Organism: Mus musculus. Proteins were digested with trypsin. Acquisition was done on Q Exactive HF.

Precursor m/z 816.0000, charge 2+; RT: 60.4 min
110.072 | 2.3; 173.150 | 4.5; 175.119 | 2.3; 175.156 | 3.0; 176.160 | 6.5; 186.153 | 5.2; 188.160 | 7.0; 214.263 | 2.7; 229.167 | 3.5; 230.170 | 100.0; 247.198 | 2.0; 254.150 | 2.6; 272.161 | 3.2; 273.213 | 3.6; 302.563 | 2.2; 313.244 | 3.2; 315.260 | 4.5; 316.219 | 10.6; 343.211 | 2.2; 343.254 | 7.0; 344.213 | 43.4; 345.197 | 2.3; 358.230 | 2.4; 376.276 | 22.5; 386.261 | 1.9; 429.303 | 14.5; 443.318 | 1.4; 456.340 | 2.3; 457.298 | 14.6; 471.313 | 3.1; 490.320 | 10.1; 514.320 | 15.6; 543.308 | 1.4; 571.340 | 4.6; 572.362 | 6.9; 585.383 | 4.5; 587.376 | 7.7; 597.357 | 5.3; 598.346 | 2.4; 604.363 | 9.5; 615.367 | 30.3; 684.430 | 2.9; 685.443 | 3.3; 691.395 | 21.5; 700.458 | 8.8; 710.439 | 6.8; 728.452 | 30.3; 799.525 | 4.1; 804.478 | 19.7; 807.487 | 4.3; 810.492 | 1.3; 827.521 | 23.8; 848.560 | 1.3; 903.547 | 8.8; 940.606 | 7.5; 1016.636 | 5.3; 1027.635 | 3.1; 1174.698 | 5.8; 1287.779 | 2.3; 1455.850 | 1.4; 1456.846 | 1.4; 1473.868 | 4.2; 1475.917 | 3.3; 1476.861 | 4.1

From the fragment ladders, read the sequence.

Since the precursor at m/z 816.0000 has charge 2+, its neutral mass is 1629.985 Da.

Series: y; read from: C-terminus; start: water plus a proton (19.018):
y1 376.276: +357.258 = K(+229.16)
y2 490.320: +114.044 = N
y3 604.363: +114.043 = N
y4 691.395: +87.032 = S
y5 804.478: +113.083 = L/I
y6 903.547: +99.069 = V
y7 1016.636: +113.089 = L/I
y9 1174.698: +158.062 = a gap that fits A + S, or G + T (order open)
y10 1287.779: +113.081 = L/I
From the last y ion to the whole peptide (MH+): 343.21 = N with the terminal +229.16

The b-ion series, read from the N-terminus, with a start of 1.007 (one proton):
b1 344.213: +343.206 = N with the terminal +229.16
b2 457.298: +113.085 = L/I
b3 514.320: +57.022 = G
b4 615.367: +101.047 = T
b5 728.452: +113.085 = L/I
b6 827.521: +99.069 = V
b7 940.606: +113.085 = L/I
b8 1027.635: +87.029 = S
MH+ minus water minus the last b ion: 585.35 = residues not identified by this step

The peptide [+229.1629]-NLGTLVLSNNK[+229.1629] is the match, with a theoretical mass of 1629.982 Da. Telling L from I takes more than these masses.

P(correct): 99%
Assigned peaks: 376.276 -> y1; 490.320 -> y2; 604.363 -> y3; 691.395 -> y4; 804.478 -> y5; 903.547 -> y6; 1016.636 -> y7; 1174.698 -> y9; 1287.779 -> y10; 344.213 -> b1; 457.298 -> b2; 514.320 -> b3; 615.367 -> b4; 728.452 -> b5; 827.521 -> b6; 940.606 -> b7; 1027.635 -> b8; 597.357 -> b4-H2O; 598.346 -> b4-NH3; 710.439 -> b5-H2O; 810.492 -> b6-NH3; 316.219 -> a1; 429.303 -> a2; 587.376 -> a4; 700.458 -> a5; 799.525 -> a6; 807.487 -> precursor-NH3(2+); 254.150 -> int(LGT-H2O); 272.161 -> int(LGT); 230.170 -> whole tag